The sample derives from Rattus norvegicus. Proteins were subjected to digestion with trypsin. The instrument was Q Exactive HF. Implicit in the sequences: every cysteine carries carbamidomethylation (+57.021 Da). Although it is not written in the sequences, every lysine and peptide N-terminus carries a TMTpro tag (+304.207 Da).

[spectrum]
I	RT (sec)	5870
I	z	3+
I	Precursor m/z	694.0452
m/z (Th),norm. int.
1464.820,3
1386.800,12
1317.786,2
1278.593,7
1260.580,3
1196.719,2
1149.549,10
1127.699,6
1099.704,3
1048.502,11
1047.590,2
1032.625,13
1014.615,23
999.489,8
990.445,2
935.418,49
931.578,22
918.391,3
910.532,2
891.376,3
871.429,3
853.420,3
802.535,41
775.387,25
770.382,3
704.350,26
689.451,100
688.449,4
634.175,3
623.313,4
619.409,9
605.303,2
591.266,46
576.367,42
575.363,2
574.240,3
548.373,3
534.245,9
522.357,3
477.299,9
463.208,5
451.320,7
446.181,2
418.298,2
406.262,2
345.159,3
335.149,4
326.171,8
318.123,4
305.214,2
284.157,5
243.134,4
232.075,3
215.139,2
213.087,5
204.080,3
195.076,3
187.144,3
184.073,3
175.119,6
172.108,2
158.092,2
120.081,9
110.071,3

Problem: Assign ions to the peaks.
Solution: [(158.092, "y1-NH3"), (175.119, "y1"), (187.144, "TL-CO internal"), (204.080, "CA-CO internal"), (215.139, "TL internal"), (232.075, "CA internal"), (243.134, "IE internal"), (305.214, "intact tag"), (318.123, "y2-NH3"), (335.149, "y2"), (345.159, "LCA internal"), (406.262, "b1"), (446.181, "y3-NH3"), (463.208, "y3"), (477.299, "b2"), (534.245, "y4"), (548.373, "a3"), (574.240, "y5-NH3"), (576.367, "b3"), (591.266, "y5"), (689.451, "b4"), (704.350, "y6"), (775.387, "y7"), (802.535, "b5"), (918.391, "y8-NH3"), (931.578, "b6"), (935.418, "y8"), (1014.615, "b7-H2O"), (1032.625, "b7"), (1048.502, "y9"), (1127.699, "b8-H2O"), (1149.549, "y10"), (1260.580, "y11-H2O"), (1278.593, "y11")]

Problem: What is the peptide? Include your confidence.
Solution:
#1 TAVLIETLCALGAQCR (very high, 99%)

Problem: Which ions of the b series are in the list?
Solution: b1, b2, b3, b4, b5, b6 and b7.

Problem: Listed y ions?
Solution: y1, y2, y3, y4, y5, y6, y7, y8, y9, y10 and y11.

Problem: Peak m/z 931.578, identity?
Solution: Peak at m/z 931.578, assigned b6: the first 6 residues (TAVLIE), charge 1+.